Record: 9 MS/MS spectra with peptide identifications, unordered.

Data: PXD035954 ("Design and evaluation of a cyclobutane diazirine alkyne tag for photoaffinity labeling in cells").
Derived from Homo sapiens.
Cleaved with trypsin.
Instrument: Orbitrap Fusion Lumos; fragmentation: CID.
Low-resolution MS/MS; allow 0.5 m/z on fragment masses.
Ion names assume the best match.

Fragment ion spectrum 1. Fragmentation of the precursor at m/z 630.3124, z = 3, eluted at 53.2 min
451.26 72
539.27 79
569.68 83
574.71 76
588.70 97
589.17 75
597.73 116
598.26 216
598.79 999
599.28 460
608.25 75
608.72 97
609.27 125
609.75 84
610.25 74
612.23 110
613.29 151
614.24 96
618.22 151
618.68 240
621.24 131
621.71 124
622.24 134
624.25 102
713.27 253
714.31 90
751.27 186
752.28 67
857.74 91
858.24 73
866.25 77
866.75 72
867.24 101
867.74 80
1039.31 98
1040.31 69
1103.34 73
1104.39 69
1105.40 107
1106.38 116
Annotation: 539.27 -> y5; 713.27 -> y7; 569.68 -> y12^2; 622.24 -> b3; 751.27 -> b4; 1039.31 -> b8; 588.70 -> b9^2; 857.74 -> b15^2; 608.25 -> y6-H2O; 609.27 -> y6-NH3; 624.25 -> precursor-H2O^3; 714.31 -> y7 M+1; 752.28 -> b4 M+1; 1040.31 -> b8 M+1
Sequence: [+304.2071]-GPYESGSGHSSGLGHR
Posterior probability: 0.90
Elemental formula: C73[13C]7H122N24[15N]2O27
Matched intensity: 28%
Cleavages seen: 6 of 15
Organism: Homo sapiens

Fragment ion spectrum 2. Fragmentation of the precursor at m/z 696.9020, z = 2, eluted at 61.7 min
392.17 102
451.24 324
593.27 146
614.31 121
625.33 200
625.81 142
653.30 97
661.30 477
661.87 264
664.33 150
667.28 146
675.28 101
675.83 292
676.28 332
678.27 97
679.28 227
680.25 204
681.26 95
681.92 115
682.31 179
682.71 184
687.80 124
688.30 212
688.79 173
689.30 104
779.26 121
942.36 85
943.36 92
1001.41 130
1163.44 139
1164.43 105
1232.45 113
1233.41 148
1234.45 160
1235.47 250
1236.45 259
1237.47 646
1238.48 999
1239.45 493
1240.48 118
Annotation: 614.31 -> y2; 1001.41 -> y6; 392.17 -> b1; 593.27 -> b3; 779.26 -> b5; 942.36 -> b6; 675.28 -> b4-NH3; 451.24 -> y1 or a2; 687.80 -> precursor-H2O^2
Sequence: [+304.2071]-SSNVSYK[+304.2071]
Posterior probability: 0.90
Elemental formula: C49[13C]14H103N11[15N]4O19
Matched intensity: 15%
Cleavages seen: 4 of 6
Organism: Homo sapiens

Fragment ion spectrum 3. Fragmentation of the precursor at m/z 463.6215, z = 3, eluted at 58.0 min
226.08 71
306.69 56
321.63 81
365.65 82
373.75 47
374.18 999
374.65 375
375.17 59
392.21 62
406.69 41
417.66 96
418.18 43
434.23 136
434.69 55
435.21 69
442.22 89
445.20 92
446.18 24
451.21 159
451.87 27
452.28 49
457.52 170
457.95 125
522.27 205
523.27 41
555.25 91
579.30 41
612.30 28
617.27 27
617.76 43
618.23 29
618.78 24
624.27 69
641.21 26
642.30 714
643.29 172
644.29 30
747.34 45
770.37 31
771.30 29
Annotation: 451.21 -> y1; 226.08 -> y1^2; 522.27 -> y2; 747.34 -> y4; 374.18 -> y4^2; 417.66 -> y5^2; 442.22 -> b1; 555.25 -> b2; 642.30 -> b3; 321.63 -> b3^2; 624.27 -> b3-H2O; 365.65 -> y4-NH3^2 or y4-H2O^2; 434.23 -> b5^2 or y1-NH3; 457.52 -> precursor-H2O^3; 523.27 -> y2 M+1; 643.29 -> b3 M+1
Sequence: [+304.2071]-HISPQAK[+304.2071]
Posterior probability: 0.98
Elemental formula: C50[13C]14H107N13[15N]4O16
Matched intensity: 69%
Cleavages seen: 5 of 6
Organism: Homo sapiens

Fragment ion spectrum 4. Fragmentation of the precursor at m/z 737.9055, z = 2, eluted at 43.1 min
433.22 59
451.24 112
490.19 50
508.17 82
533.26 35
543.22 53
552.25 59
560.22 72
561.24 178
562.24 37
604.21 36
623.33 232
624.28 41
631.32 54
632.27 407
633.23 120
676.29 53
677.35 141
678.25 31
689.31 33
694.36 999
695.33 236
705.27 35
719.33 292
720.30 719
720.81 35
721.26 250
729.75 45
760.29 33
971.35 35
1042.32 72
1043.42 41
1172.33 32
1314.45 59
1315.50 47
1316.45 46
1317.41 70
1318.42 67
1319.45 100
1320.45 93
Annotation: 971.35 -> y8; 1042.32 -> y9; 433.22 -> b1; 632.27 -> b3; 760.29 -> b4; 604.21 -> a3; 633.23 -> b3 M+1; 1043.42 -> y9 M+1
Sequence: [+304.2071]-QAQQAQNVQR
Posterior probability: 0.90
Elemental formula: C54[13C]7H104N20[15N]2O20
Matched intensity: 15%
Cleavages seen: 4 of 9
Organism: Homo sapiens

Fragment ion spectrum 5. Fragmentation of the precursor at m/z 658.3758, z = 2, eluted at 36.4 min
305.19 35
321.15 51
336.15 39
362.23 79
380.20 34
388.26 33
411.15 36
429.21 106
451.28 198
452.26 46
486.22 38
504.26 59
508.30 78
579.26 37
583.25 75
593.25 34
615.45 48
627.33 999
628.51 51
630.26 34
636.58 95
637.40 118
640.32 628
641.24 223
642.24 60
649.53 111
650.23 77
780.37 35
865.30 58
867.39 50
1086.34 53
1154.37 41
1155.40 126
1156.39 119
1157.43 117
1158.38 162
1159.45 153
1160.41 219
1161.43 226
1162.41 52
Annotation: 451.28 -> y1; 579.26 -> y3; 780.37 -> y6; 867.39 -> y7; 593.25 -> b4; 650.23 -> b5; 865.30 -> b8; 504.26 -> y2-H2O; 508.30 -> a3; 649.53 -> precursor-H2O^2; 452.26 -> y1 M+1
Sequence: [+304.2071]-GSSGGSGAK[+304.2071]
Posterior probability: 0.90
Elemental formula: C42[13C]14H96N12[15N]4O19
Matched intensity: 16%
Cleavages seen: 6 of 8

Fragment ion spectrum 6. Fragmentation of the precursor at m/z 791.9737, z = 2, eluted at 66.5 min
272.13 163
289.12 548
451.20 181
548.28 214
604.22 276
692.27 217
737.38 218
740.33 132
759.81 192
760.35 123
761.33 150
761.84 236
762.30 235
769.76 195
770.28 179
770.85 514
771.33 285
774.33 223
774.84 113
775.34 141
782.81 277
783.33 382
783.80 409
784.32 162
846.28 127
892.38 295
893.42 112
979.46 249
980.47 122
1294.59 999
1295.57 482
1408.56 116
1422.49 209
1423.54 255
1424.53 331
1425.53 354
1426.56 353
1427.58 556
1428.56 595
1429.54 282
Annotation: 289.12 -> y2; 604.22 -> y5; 846.28 -> y7; 737.38 -> b1; 979.46 -> b3; 1294.59 -> b6; 1408.56 -> b7; 272.13 -> y2-NH3; 783.33 -> precursor-H2O^2; 783.80 -> precursor-NH3^2; 980.47 -> b3 M+1; 1295.57 -> b6 M+1
Sequence: [+304.2071]-K[+304.2071]LELSDNR
Posterior probability: 0.95
Elemental formula: C56[13C]14H121N15[15N]4O21
Matched intensity: 37%
Cleavages seen: 4 of 7
Organism: Homo sapiens

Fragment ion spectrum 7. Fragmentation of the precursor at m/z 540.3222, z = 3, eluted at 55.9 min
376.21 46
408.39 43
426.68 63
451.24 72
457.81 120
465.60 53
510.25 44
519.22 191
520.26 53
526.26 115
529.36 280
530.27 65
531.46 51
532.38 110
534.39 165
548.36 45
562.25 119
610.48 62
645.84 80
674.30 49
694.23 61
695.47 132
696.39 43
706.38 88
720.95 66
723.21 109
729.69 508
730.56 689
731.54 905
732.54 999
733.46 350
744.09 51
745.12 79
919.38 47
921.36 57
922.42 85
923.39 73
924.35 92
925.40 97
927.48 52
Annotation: 529.36 -> y8^2; 376.21 -> b1; 562.25 -> b3; 526.26 -> b5^2; 610.48 -> b7^2; 645.84 -> b8^2; 674.30 -> b9^2; 723.21 -> b10^2
Sequence: [+304.2071]-AADK[+304.2071]GPAAGPR
Posterior probability: 0.90
Elemental formula: C58[13C]14H121N17[15N]4O20
Matched intensity: 13%
Cleavages seen: 7 of 10
Organism: Homo sapiens

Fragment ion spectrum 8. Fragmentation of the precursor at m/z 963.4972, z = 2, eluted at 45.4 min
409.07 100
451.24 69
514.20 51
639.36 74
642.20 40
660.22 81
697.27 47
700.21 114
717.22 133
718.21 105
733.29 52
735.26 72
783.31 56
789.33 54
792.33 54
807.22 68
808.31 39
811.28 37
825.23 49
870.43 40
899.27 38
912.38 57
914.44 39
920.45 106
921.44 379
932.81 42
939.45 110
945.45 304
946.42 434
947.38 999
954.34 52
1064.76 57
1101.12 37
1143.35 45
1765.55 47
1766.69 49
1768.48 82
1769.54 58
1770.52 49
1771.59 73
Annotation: 451.24 -> y1; 639.36 -> y3; 783.31 -> y5; 870.43 -> y6; 825.23 -> b6; 912.38 -> b7; 1143.35 -> b10; 939.45 -> y7-H2O; 807.22 -> b6-H2O; 954.34 -> precursor-H2O^2; 808.31 -> b6-H2O M+1
Sequence: [+304.2071]-GSTSSTSGSSGSSTK[+304.2071]
Posterior probability: 0.90
Elemental formula: C64[13C]14H134N18[15N]4O33
Matched intensity: 15%
Cleavages seen: 6 of 14
Organism: Homo sapiens

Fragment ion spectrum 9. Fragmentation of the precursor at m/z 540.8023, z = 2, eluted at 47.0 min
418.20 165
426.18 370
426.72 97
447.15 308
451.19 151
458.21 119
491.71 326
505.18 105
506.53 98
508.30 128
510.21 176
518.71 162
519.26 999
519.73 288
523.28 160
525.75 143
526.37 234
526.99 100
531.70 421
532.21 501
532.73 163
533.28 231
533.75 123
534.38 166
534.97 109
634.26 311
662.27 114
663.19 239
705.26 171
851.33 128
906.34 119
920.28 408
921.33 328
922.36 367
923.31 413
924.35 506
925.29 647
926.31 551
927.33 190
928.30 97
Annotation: 447.15 -> y5; 663.19 -> y7; 418.20 -> b1; 505.18 -> b2; 634.26 -> b3; 705.26 -> b4; 906.34 -> b7; 531.70 -> precursor-H2O^2
Sequence: [+304.2071]-LSEASGGR
Posterior probability: 0.98
Elemental formula: C38[13C]7H78N12[15N]2O16
Matched intensity: 18%
Cleavages seen: 5 of 7
Organism: Homo sapiens